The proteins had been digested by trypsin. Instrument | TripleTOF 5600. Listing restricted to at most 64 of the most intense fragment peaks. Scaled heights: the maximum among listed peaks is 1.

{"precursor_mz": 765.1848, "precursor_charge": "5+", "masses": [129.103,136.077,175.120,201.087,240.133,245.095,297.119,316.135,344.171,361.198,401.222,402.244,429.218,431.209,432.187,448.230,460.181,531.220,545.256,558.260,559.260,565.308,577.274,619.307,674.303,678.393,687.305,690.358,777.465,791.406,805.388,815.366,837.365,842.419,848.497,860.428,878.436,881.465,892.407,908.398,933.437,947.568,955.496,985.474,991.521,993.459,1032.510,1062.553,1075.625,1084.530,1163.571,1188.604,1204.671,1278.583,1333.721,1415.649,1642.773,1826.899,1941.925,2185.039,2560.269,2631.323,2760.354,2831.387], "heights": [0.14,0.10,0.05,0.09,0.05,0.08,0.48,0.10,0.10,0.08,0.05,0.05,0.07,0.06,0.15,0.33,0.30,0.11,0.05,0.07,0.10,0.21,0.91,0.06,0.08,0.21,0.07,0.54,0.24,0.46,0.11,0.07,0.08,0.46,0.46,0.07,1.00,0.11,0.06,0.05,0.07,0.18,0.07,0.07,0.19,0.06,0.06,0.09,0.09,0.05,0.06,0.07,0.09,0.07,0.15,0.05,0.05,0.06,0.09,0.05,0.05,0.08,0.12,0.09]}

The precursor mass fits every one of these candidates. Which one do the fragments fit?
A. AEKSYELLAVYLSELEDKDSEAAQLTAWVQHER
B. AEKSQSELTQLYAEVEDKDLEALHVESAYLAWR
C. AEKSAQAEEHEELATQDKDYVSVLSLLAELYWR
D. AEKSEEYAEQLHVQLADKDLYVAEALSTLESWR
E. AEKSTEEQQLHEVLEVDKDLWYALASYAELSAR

D. The b and y ions that match come to 2 for A, 3 for B, 3 for C, 24 for D and 2 for E.

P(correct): 99%
Identified fragments: 175.12 = y1+ | 361.20 = y2+ | 448.23 = y3+ | 577.27 = y4+ | 690.36 = y5+ | 791.41 = y6+ | 878.44 = y7+ | 991.52 = y8+ | 1062.55 = y9+ | 201.09 = b2+ | 545.26 = b5+ | 674.30 = b6+ | 837.37 = b7+ | 908.40 = b8+ | 1278.58 = b11+ | 1415.65 = b12+ | 1642.77 = b14+ | 1826.90 = b16+ | 1941.93 = b17+ | 2185.04 = b19+ | 2560.27 = b22+ | 2631.32 = b23+ | 2760.35 = b24+ | 2831.39 = b25+ | 344.17 = y2-NH3+ | 431.21 = y3-NH3+ | 559.26 = y4-H2O+ | 860.43 = y7-H2O+ | 136.08 = imm Y